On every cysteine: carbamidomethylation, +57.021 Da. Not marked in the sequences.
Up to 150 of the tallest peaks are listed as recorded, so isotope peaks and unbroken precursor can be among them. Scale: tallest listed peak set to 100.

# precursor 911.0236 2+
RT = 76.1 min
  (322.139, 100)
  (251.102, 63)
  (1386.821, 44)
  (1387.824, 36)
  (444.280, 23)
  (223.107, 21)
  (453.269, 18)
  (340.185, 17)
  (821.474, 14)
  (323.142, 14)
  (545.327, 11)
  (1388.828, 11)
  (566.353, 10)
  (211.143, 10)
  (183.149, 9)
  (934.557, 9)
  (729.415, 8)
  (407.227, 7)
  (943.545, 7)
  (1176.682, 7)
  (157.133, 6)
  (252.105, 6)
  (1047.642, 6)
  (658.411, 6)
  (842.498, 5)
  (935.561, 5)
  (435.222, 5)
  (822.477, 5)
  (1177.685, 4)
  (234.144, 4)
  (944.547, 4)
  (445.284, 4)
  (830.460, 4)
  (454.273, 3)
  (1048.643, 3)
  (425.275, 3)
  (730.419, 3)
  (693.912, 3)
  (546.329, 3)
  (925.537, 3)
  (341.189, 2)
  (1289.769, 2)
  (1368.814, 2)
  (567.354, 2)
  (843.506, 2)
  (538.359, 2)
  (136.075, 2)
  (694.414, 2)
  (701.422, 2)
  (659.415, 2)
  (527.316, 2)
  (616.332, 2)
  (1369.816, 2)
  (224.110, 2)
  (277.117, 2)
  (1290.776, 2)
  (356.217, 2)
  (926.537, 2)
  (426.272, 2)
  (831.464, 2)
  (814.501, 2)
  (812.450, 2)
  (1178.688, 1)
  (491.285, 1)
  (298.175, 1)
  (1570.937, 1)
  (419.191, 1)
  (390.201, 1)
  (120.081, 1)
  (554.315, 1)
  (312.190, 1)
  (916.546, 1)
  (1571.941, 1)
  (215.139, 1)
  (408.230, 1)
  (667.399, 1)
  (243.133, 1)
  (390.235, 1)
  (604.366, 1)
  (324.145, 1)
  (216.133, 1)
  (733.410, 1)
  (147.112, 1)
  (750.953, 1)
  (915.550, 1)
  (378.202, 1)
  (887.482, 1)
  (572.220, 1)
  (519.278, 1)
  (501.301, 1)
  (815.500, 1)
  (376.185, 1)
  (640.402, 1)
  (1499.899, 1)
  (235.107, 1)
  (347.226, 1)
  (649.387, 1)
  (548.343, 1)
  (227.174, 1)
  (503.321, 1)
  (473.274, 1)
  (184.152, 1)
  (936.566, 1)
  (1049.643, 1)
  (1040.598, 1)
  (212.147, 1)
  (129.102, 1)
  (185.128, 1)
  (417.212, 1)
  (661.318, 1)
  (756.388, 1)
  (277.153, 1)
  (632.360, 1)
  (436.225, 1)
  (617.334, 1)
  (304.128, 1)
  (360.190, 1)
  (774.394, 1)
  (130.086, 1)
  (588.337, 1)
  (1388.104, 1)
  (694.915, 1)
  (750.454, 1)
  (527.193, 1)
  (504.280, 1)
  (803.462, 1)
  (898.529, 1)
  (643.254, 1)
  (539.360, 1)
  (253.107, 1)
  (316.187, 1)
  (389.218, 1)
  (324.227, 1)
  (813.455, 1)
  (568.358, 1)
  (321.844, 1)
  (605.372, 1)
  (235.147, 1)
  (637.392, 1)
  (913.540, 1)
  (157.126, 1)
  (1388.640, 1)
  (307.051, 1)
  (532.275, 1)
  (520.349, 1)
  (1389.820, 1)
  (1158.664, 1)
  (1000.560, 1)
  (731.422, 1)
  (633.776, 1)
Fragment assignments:
147.112: y1
234.144: y2
347.226: y3
444.280: y4
545.327: y5
658.411: y6
821.474: y7
934.557: y8
1047.642: y9
1176.682: y10
1289.769: y11
1386.821: y12
693.912: y12^2
1499.899: y13
750.454: y13^2
1570.937: y14
251.102: b2
322.139: b3
435.222: b4
532.275: b5
774.394: b7
887.482: b8
1000.560: b9
129.102: y1-H2O
130.086: y1-NH3
216.133: y2-H2O
426.272: y4-H2O
527.316: y5-H2O
640.402: y6-H2O
803.462: y7-H2O
916.546: y8-H2O
1158.664: y10-H2O
1368.814: y12-H2O
304.128: b3-H2O
417.212: b4-H2O
756.388: b7-H2O
223.107: a2
407.227: a4
504.280: a5
157.133: int AI-CO
183.149: int IP-CO
185.128: int AI
211.143: int IP
215.139: int LT
227.174: int II
235.107: int YA
243.133: int LE
277.153: int IY
298.175: int PLS
312.190: int LTP
324.227: int IPL
340.185: int PLE
356.217: int LEI
360.190: int YLT-H2O
378.202: int YLT
390.235: int IIY
425.275: int LTPL
453.269: int IPLE
491.285: int IYLT
503.321: int IIYL
519.278: int EIIY
566.353: int PLEII
729.415: int PLEIIY
136.075: imm. Y
184.152: int IP-CO+i
212.147: int IP+i
224.110: a2+i
235.147: y2+i
252.105: b2+i
253.107: b2+2i
323.142: b3+i
324.145: b3+2i
341.189: int PLE+i
408.230: a4+i
436.225: b4+i
445.284: y4+i
454.273: int IPLE+i
546.329: y5+i
567.354: int PLEII+i
568.358: int PLEII+2i
659.415: y6+i
694.414: y12^2+i
694.915: y12^2+2i
730.419: int PLEIIY+i
731.422: int PLEIIY+2i
750.953: y13^2+i
822.477: y7+i
935.561: y8+i
936.566: y8+2i
1048.643: y9+i
1049.643: y9+2i
1177.685: y10+i
1178.688: y10+2i
1290.776: y11+i
1369.816: y12-H2O+i
1387.824: y12+i
1388.828: y12+2i
1389.820: y12+3i
1571.941: y14+i
Best hit: SYAIPLEIIYLTPLSK (99%)
PTMs: none | Monoisotopic mass: 1820.0335 Da | Mass error: -0.5 ppm | Bonds covered: 14 of 15 | Measured neutral mass: 1820.033 Da

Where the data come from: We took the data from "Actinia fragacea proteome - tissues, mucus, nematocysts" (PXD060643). Sample origin: Actinia fragacea. Experimental condition: extract: SDT buffer protein extract, trypsin digest. Digestion protease: trypsin. The data come from Q Exactive HF.